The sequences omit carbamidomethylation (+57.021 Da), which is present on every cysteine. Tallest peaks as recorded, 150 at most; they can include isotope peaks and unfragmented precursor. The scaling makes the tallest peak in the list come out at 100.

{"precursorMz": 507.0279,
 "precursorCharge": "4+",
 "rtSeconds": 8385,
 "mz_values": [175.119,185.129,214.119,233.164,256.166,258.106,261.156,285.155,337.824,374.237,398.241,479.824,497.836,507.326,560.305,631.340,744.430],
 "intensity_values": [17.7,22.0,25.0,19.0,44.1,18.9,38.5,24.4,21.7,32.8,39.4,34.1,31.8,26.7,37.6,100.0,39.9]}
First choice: IAAAALAADDVDALLAADLGGK - 90%
Mods: none
Elemental formula: C88H149N23O31
Calculated monoisotopic mass: 2024.0790 Da
Bonds covered: 8 of 21
Protein's organism: Ruegeria pomeroyi
Observed mass: 2024.082 Da
Stretches of unproven order: I1-A2, L6-L14, A17-D18, G20-K22
Peak assignments: 185.129: b2, 214.119: internal AAA, 256.166: b3, 258.106: internal AAD, 261.156: y3, 285.155: internal AAAA, 374.237: y4, 398.241: b5, 560.305: y6, 631.340: y7, 744.430: y8

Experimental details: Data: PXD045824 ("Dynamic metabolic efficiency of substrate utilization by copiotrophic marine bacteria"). The study covers Alteromonas macleodii and Ruegeria pomeroyi DSS-3. Sample details: strain: DSS-3; material: cells; medium: acetate. Proteins were digested with trypsin. These spectra were measured on Orbitrap Fusion.